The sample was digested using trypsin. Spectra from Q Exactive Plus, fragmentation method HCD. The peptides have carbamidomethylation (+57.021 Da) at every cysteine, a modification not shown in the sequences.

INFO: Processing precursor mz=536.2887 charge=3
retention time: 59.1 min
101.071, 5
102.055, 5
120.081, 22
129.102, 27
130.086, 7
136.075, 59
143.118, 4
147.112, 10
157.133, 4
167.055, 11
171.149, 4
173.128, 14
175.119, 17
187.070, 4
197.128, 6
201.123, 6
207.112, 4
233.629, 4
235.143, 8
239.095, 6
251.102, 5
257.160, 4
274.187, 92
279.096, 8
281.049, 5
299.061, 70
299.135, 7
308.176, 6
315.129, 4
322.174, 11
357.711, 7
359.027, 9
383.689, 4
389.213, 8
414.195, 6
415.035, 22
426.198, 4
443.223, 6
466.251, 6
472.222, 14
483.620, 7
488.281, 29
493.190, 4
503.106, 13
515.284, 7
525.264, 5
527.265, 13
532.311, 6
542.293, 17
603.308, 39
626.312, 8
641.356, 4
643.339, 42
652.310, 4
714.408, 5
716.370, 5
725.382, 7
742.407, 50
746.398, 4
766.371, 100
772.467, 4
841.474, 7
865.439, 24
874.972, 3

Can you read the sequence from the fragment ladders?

Precursor m/z = 536.2887, charge = 3+, neutral mass = 1605.844 Da.

The y series goes from the C-terminus, and its starting value is water plus a proton (19.018):
y1 175.119: +156.101 = R
y2 274.187: +99.068 = V
y3 389.213: +115.026 = D
y4 488.281: +99.068 = V
y5 603.308: +115.027 = D
y6 766.371: +163.063 = Y
y7 865.439: +99.068 = V
Step from the last y ion to MH+: 741.41 = a gap, not read here

Here is the b series, read from the N-terminus and starting from a proton (1.007):
b2 201.123: +200.116 = possibly L/I + S, or T + V (order not shown)
b? 515.284: +314.161 = possibly K + W (order not shown)
b? 643.339: +128.055 = Q
b? 742.407: +99.068 = V
b? 841.474: +99.067 = V

These steps get as far as [200.116 Da][314.161 Da]QVVYDVDVR, leaving the gaps open.

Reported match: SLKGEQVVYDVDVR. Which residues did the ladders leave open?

The gap of 200.116 is SL, calculated 200.116.
The gap of 314.161 is KGE, calculated 314.159.
Peptide mass: 1605.836 Da (calculated).

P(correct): 99%
Peak assignments: 101.071 = imm Q, 102.055 = imm E, 136.075 = imm Y, 173.128 = a2, 175.119 = y1, 187.070 = internal GE, 201.123 = b2, 251.102 = internal YD-CO, 257.160 = y2-NH3, 274.187 = y2, 279.096 = internal YD, 315.129 = internal GEQ, 322.174 = b6²⁺, 383.689 = y6²⁺, 389.213 = y3, 414.195 = internal GEQV, 443.223 = internal KGEQ, 488.281 = y4, 493.190 = internal YDVD, 515.284 = b5, 603.308 = y5, 626.312 = b6-NH3, 643.339 = b6, 714.408 = a7, 725.382 = b7-NH3, 742.407 = b7, 766.371 = y6, 841.474 = b8, 865.439 = y7